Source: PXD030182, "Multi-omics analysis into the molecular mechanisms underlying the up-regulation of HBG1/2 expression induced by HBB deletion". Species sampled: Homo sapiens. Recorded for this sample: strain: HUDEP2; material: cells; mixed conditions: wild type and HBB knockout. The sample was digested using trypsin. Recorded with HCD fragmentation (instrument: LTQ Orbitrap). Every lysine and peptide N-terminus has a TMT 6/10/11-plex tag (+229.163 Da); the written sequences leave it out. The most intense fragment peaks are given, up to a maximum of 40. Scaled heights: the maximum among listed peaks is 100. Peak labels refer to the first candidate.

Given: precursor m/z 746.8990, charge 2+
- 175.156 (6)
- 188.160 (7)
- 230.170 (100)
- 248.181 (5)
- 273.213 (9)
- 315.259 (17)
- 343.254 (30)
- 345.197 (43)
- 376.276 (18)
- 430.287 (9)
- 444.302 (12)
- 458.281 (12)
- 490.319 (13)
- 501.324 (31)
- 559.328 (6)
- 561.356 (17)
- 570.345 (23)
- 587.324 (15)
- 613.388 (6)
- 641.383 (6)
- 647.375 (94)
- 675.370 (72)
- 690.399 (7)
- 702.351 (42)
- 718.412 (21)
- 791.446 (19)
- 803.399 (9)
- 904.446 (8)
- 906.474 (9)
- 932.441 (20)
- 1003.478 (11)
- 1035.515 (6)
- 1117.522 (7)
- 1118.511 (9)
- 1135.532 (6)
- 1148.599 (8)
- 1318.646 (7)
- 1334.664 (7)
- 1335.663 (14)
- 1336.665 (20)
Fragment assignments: {"tag ion": 230.170, "b1+": 345.197, "y1+": 376.276, "a2+": 430.287, "b2+": 458.281, "y2+": 490.319, "a3+": 559.328, "y3+": 561.356, "b3+": 587.324, "y4+": 690.399, "b4+": 702.351, "y5+": 791.446, "b5+": 803.399, "a6+": 904.446, "y6+": 906.474, "b6+": 932.441, "b7+": 1003.478, "y7+": 1035.515, "b8+": 1117.522, "y8+": 1148.599}
Proposed sequence: DLEDTEANK (confident, 99%)
Chemical formula: C57[13C]8H107N13[15N]2O24
Calculated monoisotopic mass: 1491.7822 Da
Precursor error: +0.8 ppm
Intensity explained: 48%
Bonds covered: 8 of 8
Protein's organism: Homo sapiens